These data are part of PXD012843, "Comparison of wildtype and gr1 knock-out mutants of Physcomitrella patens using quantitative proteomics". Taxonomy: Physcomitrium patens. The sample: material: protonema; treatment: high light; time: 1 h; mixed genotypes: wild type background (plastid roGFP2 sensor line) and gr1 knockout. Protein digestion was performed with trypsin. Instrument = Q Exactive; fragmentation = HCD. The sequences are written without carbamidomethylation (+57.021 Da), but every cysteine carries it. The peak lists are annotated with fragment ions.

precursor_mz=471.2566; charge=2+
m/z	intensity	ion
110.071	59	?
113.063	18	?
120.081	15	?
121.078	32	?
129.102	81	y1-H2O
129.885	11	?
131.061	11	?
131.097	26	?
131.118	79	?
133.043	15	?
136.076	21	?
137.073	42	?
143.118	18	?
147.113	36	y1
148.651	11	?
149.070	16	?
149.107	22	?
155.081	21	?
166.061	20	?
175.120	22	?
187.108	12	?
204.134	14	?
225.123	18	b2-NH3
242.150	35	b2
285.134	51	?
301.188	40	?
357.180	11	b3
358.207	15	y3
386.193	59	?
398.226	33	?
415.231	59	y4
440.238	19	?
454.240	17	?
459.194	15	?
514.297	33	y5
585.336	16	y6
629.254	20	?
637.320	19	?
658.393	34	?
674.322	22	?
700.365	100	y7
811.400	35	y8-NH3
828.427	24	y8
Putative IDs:
  LQDAVGPNK, probability 99%
Theoretical neutral mass: 940.4978 Da
Intensity explained: 36%
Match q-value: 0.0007
Source protein: Glycosyl transferase family 3 N-terminal domain-containing protein (LOC112287846, A0A2K1JZQ3)
Protein positions: 160-168
Organism: Physcomitrium patens
Neutral mass: 940.499 Da